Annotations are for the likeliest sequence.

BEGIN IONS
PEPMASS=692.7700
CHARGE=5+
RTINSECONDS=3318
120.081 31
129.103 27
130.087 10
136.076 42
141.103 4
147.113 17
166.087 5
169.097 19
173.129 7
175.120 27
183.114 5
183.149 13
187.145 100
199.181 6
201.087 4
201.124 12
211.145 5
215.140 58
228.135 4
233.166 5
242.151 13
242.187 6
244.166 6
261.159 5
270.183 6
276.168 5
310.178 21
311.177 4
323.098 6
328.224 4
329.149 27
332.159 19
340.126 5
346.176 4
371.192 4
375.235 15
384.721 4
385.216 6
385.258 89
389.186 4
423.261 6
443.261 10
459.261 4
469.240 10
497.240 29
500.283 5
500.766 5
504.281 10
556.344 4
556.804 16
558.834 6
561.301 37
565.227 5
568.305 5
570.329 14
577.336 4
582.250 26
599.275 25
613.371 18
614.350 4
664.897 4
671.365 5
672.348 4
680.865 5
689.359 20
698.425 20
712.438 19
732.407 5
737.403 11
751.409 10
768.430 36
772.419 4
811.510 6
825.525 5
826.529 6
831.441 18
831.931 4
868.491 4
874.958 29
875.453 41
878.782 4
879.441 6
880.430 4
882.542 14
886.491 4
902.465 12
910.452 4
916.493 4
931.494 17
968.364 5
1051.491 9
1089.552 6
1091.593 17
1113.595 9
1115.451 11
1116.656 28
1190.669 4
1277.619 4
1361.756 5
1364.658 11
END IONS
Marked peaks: 175.12 (y1+), 385.26 (y3+), 500.28 (y4+), 698.43 (y6+), 811.51 (y7+), 882.54 (y8+), 1116.66 (y10+), 558.83 (y10++), 680.87 (y12++), 737.40 (y13++), 831.44 (y15++), 874.96 (y16++), 931.49 (y17++), 672.35 (b6+), 614.35 (y11-H2O++), 215.14 (a2+), 689.36 (prec-NH3^5), 328.22 (int. TLI), 389.19 (int. ISGM), 875.45 (y16++ iso1)
Ranking: {"IEVAQMKGENRKTLISGMIDEPHAIVVDPLR": 0.90}
Modifications: none | Formula: C150H255N43O46S2 | Calculated mass: 3458.8378 Da | Error: -7.0 ppm | Bonds covered: 13 of 30 | Protein's organism: Homo sapiens | Order not fixed by the main ion series: I1-M6, K7-L14, G17-M18, D20-E21, P22-H23, P29-L30

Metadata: The origin of the sample is Homo sapiens. Fragmented by HCD.